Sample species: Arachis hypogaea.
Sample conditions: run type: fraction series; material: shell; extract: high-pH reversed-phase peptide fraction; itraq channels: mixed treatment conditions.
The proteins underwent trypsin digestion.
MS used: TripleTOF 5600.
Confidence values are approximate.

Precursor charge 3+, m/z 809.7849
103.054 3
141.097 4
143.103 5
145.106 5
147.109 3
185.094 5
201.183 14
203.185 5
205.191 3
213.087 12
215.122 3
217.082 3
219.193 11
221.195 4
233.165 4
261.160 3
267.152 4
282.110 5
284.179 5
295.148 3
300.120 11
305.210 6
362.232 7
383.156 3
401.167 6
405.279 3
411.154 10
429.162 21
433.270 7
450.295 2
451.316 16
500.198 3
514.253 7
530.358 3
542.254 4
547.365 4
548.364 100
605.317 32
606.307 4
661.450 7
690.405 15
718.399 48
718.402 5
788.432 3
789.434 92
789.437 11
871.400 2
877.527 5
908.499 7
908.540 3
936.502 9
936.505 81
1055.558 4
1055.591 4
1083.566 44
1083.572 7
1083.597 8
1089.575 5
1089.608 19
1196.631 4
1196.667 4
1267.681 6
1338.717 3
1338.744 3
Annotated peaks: int. PD at 213.087; int. SE at 217.082; int. FI-CO at 233.165; int. FI at 261.160; int. PDS-H2O at 282.110; int. PDS at 300.120; whole tag at 305.210; b1 at 362.232; a2 at 405.279; int. PDSE at 429.162; b2 at 433.270; y1 at 451.316; y2-H2O at 530.358; y2 at 548.364; b4 at 605.317; y3 at 661.450; a5 at 690.405; b5 at 718.402; b6 at 789.437; y5 at 877.527; b7 at 936.505; b8 at 1083.572; y7 at 1089.608; b9 at 1196.667; b10 at 1267.681; b11 at 1338.744
Peptide: [iTRAQ8plex]-GADGIAFFIAAPDSEIPK[iTRAQ8plex] (firm)
Mods: an iTRAQ 8-plex tag on the N-terminus and an iTRAQ 8-plex tag on K18 | Theoretical neutral mass: 2426.3307 Da | Matched intensity: 53% | Bonds covered: 14 of 17 | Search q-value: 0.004